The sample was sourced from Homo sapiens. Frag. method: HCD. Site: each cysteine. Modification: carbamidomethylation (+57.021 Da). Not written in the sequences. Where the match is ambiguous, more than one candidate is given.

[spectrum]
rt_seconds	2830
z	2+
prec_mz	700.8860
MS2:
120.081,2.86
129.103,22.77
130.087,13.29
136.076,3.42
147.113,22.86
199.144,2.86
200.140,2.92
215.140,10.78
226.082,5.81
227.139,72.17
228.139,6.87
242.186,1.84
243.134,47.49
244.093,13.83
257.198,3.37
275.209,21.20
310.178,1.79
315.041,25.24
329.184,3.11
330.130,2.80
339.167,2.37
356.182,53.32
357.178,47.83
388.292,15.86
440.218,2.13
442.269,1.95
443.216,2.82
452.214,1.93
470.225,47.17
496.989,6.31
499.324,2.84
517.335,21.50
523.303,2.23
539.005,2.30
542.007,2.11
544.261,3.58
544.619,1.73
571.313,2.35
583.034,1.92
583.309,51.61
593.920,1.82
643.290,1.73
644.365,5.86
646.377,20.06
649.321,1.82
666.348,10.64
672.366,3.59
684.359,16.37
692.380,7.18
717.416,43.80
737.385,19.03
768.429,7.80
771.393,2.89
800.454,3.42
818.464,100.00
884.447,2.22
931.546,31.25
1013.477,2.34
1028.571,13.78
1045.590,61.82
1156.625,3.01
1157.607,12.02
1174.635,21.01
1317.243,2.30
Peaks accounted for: 147.113 y1; 275.209 y2; 388.292 y3; 517.335 y4; 646.377 y5; 717.416 y6; 818.464 y7; 931.546 y8; 1045.590 y9; 523.303 y9^2; 1174.635 y10; 644.365 y11^2; 227.139 b2; 356.182 b3; 470.225 b4; 583.309 b5; 684.359 b6; 1013.477 b9; 129.103 y1-18; 130.087 y1-17; 257.198 y2-18; 499.324 y4-18; 800.454 y7-18; 1028.571 y9-17; 1156.625 y10-18; 1157.607 y10-17; 452.214 b4-18; 666.348 b6-18; 737.385 b7-18; 199.144 a2; 215.140 internal-LT; 226.082 internal-EN-18; 242.186 internal-LK; 243.134 internal-LE; 244.093 internal-EN; 329.184 internal-NLT; 330.130 internal-AEE; 339.167 internal-LEN-18; 357.178 internal-LEN; 443.216 internal-AEEL
Likeliest peptide: [Acetyl]-ALENLTAEELKK
ID confidence: very high
Chemical formula: C61H105N15O22
Precursor mass error: +1.1 ppm
Share of listed intensity explained: 90%
Backbone bonds with an ion: 11 of 11
Organism: Homo sapiens
Measured neutral mass: 1399.757 Da